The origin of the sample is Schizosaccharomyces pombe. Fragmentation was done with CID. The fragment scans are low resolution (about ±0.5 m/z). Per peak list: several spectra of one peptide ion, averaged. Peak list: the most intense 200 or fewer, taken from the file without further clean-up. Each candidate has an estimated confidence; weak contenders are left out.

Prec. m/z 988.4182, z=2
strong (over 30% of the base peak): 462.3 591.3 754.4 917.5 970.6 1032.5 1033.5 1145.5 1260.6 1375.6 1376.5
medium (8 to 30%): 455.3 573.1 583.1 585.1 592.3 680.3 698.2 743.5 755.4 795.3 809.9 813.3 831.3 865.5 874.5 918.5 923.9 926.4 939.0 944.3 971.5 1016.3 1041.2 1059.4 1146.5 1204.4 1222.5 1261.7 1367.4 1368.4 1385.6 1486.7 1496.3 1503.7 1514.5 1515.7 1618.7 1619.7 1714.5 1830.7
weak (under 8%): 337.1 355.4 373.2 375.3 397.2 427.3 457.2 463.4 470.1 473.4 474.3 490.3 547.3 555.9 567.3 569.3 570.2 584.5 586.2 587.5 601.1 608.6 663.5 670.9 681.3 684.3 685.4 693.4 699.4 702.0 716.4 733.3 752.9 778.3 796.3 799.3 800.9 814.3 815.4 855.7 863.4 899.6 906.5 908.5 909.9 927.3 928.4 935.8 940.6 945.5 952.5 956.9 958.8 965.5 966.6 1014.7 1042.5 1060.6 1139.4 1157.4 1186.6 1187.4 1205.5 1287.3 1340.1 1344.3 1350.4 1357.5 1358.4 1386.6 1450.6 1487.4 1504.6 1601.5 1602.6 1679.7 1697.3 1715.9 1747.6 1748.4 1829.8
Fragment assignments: 375.3 = y3+ +LDK | 462.3 = y4+ +S | 591.3 = y5+ +E | 754.4 = y6+ +Y | 917.5 = y7+ +Y | 1032.5 = y8+ +D | 1145.5 = y9+ +L | 1260.6 = y10+ +D | 1375.6 = y11+ +D | 1503.7 = y12+ +Q | 1618.7 = y13+ +D | 809.9 = y13++ | 874.5 = y14++ +E | 923.9 = y15++ +V | 716.4 = b6+ | 831.3 = b7+ +D | 944.3 = b8+ +L | 1059.4 = b9+ +D | 1222.5 = b10+ +Y | 1385.6 = b11+ +Y | 1514.5 = b12+ +E | 743.5 = y12-H2O++ | 865.5 = y14-H2O++ | 455.3 = b4-H2O+ | 698.2 = b6-H2O+ | 813.3 = b7-H2O+ | 926.4 = b8-H2O+ | 1042.5 = b9-NH3+ | 1204.4 = b10-H2O+ | 1486.7 = y12-NH3+ or a12+ | 463.4 = y4+ isotope | 592.3 = y5+ isotope | 755.4 = y6+ isotope | 918.5 = y7+ isotope | 1033.5 = y8+ isotope | 1060.6 = b9+ isotope | 1146.5 = y9+ isotope | 1261.7 = y10+ isotope | 1376.5 = y11+ isotope | 1386.6 = b11+ isotope | 1504.6 = y12+ isotope | 1515.7 = b12+ isotope | 1619.7 = y13+ isotope
Assignment: EVEDQDDLDYYESLDK
Estimated confidence: 0.99
Modified residues: none
Formula: C84H122N18O37
Monoisotopic mass: 1974.8218 Da
Taxon: Schizosaccharomyces pombe
Residues whose order the peaks leave open: L14-K16